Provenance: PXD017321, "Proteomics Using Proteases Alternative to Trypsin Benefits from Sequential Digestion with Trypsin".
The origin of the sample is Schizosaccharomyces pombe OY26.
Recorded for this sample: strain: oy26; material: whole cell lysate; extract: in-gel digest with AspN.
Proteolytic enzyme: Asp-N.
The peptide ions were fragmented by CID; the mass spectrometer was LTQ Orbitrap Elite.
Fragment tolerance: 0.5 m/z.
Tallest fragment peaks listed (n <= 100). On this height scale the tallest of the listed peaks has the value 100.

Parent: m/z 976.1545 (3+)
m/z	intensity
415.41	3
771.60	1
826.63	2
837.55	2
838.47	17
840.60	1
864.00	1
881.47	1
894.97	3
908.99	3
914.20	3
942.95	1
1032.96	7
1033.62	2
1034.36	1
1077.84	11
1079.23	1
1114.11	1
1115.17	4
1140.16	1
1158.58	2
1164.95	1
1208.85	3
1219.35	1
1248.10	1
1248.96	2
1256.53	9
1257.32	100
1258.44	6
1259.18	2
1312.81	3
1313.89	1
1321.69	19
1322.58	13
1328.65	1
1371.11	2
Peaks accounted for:
415.41,b4
838.47,y22³⁺
914.20,y24³⁺
1032.96,y18²⁺
1115.17,b20²⁺
1256.53,y22²⁺
Ranked matches:
1) DAVEPSTYYIDEGTFLRTGLKFAYIG: tentative, 60%